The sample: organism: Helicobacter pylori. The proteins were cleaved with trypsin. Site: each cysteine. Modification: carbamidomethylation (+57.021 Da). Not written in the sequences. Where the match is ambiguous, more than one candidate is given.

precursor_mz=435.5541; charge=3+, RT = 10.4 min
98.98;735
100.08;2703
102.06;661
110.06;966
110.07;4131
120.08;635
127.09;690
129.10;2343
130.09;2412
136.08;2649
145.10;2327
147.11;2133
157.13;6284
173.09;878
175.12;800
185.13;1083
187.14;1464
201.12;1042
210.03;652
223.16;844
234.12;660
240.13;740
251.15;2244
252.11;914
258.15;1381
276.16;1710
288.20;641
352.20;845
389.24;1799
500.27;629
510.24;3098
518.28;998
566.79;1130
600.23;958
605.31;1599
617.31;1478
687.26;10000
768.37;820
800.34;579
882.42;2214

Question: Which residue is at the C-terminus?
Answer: Lysine (K)

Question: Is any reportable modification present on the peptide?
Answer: No, none to report.

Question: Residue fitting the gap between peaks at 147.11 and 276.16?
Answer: Peak-to-peak difference 129.05; matches glutamate (E), residue mass 129.04.

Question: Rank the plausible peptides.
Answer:
* ATLHNYSEIEK (secure)

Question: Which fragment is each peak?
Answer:
- y1, 147.11
- y2, 276.16
- y3, 389.24
- y4, 518.28
- y5, 605.31
- y6, 768.37
- y7, 882.42
- y8(2+), 510.24
- y9(2+), 566.79
- y10(2+), 617.31
- b2, 173.09
- y1-18, 129.10
- y1-17, 130.09
- y2-18, 258.15
- y4-18, 500.27
- a2, 145.10
- int(LH-28), 223.16
- int(LH), 251.15
- int(HN), 252.11
- int(TLH), 352.20
- E immonium, 102.06
- H immonium, 110.07
- Y immonium, 136.08

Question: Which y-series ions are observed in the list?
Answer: y1, y2, y3, y4, y5, y6, y7, y8, y9 and y10.

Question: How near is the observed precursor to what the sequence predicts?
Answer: Using the theoretical m/z of 435.5542, one obtains an error of -0.3 ppm.

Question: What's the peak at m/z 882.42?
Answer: m/z 882.42 represents y7, namely the last 7 residues (NYSEIEK), charge 1+.